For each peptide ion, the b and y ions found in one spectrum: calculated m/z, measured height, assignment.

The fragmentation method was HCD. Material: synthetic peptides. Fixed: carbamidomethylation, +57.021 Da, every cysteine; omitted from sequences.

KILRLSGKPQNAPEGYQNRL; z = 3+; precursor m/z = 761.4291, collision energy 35
[242.186, 2] b2
[288.203, 3] y2
[402.246, 4] y3
[448.806, 7] b8++
[488.746, 14] y8++
[497.332, 9] b9++
[511.371, 8] b4
[530.305, 5] y4
[561.361, 7] b10++
[618.383, 8] b11++
[624.456, 2] b5
[653.901, 14] b12++
[693.368, 5] y5
[693.842, 5] y12++
[711.488, 4] b6
[750.389, 33] y6
[766.949, 2] b14++
[768.509, 14] b7
[876.991, 1] b16++
[879.432, 12] y7
[896.604, 48] b8
[964.508, 1] y17++
[976.485, 100] y8
[1021.051, 2] y18++
[1047.522, 18] y9
[1121.715, 2] b10
[1161.565, 17] y10
[1235.758, 1] b11
[1289.623, 3] y11
[1386.676, 2] y12

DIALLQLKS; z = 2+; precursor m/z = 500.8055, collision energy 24
[106.050, 8] y1
[229.118, 57] b2
[234.145, 11] y2
[300.155, 42] b3
[347.229, 8] y3
[386.750, 5] y7++
[413.239, 20] b4
[448.284, 5] b8++
[475.287, 13] y4
[526.324, 8] b5
[588.372, 34] y5
[654.382, 5] b6
[701.456, 29] y6
[767.466, 11] b7
[772.493, 100] y7
[895.561, 3] b8

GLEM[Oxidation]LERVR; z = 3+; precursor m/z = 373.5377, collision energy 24
[171.113, 8] b2
[175.119, 3] y1
[215.648, 1] y3++
[280.169, 2] y4++
[336.711, 4] y5++
[410.229, 13] y6++
[474.750, 100] y7++
[531.292, 1] y8++

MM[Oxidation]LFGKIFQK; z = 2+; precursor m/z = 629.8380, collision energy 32
[147.113, 41] y1
[275.171, 12] y2
[279.083, 100] b2
[392.167, 45] b3
[419.222, 3] b7++
[422.240, 34] y3
[434.258, 8] y7++
[490.800, 16] y8++
[535.324, 21] y4
[539.236, 4] b4
[564.318, 26] y9++
[663.419, 10] y5
[720.440, 57] y6
[724.352, 3] b6
[837.436, 9] b7
[867.509, 76] y7
[980.593, 84] y8
[984.505, 7] b8
[1112.563, 3] b9
[1127.628, 4] y9

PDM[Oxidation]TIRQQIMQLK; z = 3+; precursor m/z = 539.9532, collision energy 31
[147.113, 39] y1
[213.087, 29] b2
[260.197, 23] y2
[360.122, 12] b3
[365.681, 2] b6++
[388.255, 7] y3
[493.740, 29] b8++
[519.296, 29] y4
[522.803, 9] y8++
[550.282, 26] b9++
[579.345, 17] y9++
[615.802, 12] b10++
[629.869, 27] y10++
[632.380, 4] y5
[679.831, 11] b11++
[703.386, 49] y11++
[730.355, 8] b6
[760.900, 100] y12++
[986.472, 7] b8
[1099.556, 3] b9
[1230.597, 3] b10

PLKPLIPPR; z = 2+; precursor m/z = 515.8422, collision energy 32
[175.119, 7] y1
[211.144, 12] b2
[339.239, 7] b3
[346.726, 7] y6++
[369.224, 11] y3
[410.774, 13] y7++
[482.309, 3] y4
[595.393, 4] y5
[662.460, 2] b6
[692.445, 100] y6
[820.540, 8] y7
[933.624, 2] y8

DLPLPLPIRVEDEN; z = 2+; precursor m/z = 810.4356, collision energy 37
[133.061, 7] y1
[229.118, 32] b2
[326.171, 63] b3
[439.255, 5] b4
[486.243, 9] y8++
[508.319, 2] b9++
[536.308, 2] b5
[542.785, 1] y9++
[591.312, 3] y10++
[761.342, 4] y6
[874.427, 2] y7
[971.479, 82] y8
[1015.630, 2] b9
[1084.563, 8] y9
[1181.616, 100] y10
[1294.700, 5] y11
[1391.753, 2] y12

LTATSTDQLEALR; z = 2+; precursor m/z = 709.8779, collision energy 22
[175.119, 21] y1
[215.139, 38] b2
[286.176, 8] b3
[288.203, 13] y2
[359.240, 33] y3
[387.224, 29] b4
[474.256, 8] b5
[488.283, 27] y4
[516.770, 7] y9++
[567.293, 21] y10++
[575.304, 4] b6
[601.367, 16] y5
[602.812, 62] y11++
[653.336, 29] y12++
[690.330, 7] b7
[729.425, 20] y6
[818.389, 5] b8
[844.452, 43] y7
[931.473, 7] b9
[945.500, 57] y8
[1032.532, 100] y9
[1060.516, 11] b10
[1131.553, 5] b11
[1133.580, 66] y10
[1204.617, 71] y11
[1244.637, 9] b12
[1305.664, 7] y12

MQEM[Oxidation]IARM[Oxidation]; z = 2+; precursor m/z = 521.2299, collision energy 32
[166.053, 49] y1
[260.106, 68] b2
[322.154, 21] y2
[327.159, 5] y5++
[389.149, 21] b3
[393.191, 56] y3
[438.707, 2] b7++
[455.710, 6] y7++
[506.276, 40] y4
[536.184, 7] b4
[653.311, 36] y5
[782.354, 100] y6
[876.407, 12] b7
[910.412, 18] y7

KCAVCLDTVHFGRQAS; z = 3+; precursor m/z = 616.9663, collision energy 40
[106.050, 11] y1
[289.133, 16] b2
[305.146, 4] y3
[310.138, 4] b5++
[360.170, 8] b3
[401.701, 36] y7++
[459.238, 12] b4
[461.247, 6] y4
[501.759, 4] y9++
[518.268, 58] y5
[615.815, 4] y11++
[619.269, 12] b5
[665.337, 100] y6
[695.830, 8] y12++
[732.353, 6] b6
[802.395, 88] y7
[847.380, 9] b7
[901.464, 23] y8
[948.428, 5] b8
[1002.512, 31] y9
[1047.496, 4] b9
[1117.538, 25] y10
[1230.623, 10] y11
[1390.653, 9] y12

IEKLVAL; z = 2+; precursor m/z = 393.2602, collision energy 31
[132.102, 100] y1
[203.139, 41] y2
[243.134, 18] b2
[371.229, 67] b3
[484.313, 28] b4
[543.386, 33] y5
[583.381, 9] b5
[654.419, 15] b6
[672.429, 28] y6

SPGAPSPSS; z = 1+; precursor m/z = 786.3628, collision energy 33
[185.092, 15] b2
[242.114, 22] b3
[290.135, 100] y3
[313.151, 32] b4
[377.167, 18] y4
[410.203, 7] b5
[474.219, 83] y5
[497.235, 22] b6
[545.257, 8] y6
[602.278, 3] y7
[681.320, 4] b8
[699.331, 15] y8